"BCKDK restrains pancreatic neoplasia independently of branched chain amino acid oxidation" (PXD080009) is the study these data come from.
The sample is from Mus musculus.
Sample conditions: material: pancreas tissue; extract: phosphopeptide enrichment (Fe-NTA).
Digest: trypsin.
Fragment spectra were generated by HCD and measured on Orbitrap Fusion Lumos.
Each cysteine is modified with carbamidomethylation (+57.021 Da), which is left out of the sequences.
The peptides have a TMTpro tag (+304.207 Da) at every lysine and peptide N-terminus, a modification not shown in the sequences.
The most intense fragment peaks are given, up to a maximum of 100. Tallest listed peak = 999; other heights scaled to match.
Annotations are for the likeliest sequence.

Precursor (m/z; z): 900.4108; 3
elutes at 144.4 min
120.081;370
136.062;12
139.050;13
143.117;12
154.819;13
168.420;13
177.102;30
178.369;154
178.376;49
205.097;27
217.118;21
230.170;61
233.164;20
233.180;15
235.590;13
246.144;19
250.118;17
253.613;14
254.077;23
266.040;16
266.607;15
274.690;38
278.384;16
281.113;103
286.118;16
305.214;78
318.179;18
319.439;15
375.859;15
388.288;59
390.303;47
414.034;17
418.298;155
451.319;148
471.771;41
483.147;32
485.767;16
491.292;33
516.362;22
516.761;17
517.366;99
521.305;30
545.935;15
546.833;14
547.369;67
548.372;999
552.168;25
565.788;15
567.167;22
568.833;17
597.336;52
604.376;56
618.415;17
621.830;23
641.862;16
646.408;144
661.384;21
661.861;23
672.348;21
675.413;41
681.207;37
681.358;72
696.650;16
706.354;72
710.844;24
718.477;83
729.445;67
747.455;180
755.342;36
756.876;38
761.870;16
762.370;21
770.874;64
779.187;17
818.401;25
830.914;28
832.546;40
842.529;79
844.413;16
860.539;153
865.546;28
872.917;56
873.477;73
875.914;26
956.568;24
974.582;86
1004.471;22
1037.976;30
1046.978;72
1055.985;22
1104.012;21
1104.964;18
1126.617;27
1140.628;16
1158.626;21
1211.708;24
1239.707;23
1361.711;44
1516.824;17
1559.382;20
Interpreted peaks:
m/z 120.081: imm. F
m/z 177.102: internal FG-CO
m/z 205.097: internal FG
m/z 274.690: y2++
m/z 305.214: intact tag
m/z 318.179: internal FGI
m/z 390.303: a1+
m/z 418.298: b1+
m/z 451.319: y1+
m/z 517.366: b2+
m/z 548.372: y2+
m/z 618.415: a3+
m/z 646.408: b3+
m/z 718.477: y4+
m/z 729.445: b4-H2O+
m/z 747.455: b4+
m/z 832.546: a5+
m/z 842.529: b5-H2O+
m/z 860.539: b5+
m/z 865.546: y5+
m/z 956.568: b6-H2O+
m/z 974.582: b6+
m/z 1158.626: b8-H3PO4+
What it could be:
1) IVETINS(ph)DS(ph)DS(ph)EFGIPK (95%)
Chemical formula: C96[13C]14H180N21[15N]4O46P3 | Monoisotopic mass: 2698.2078 Da | Precursor mass error: +1.0 ppm | Explained intensity: 55% | Bond coverage: 10 of 16 | From protein: DNA topoisomerase 2-beta (Top2b, Q64511)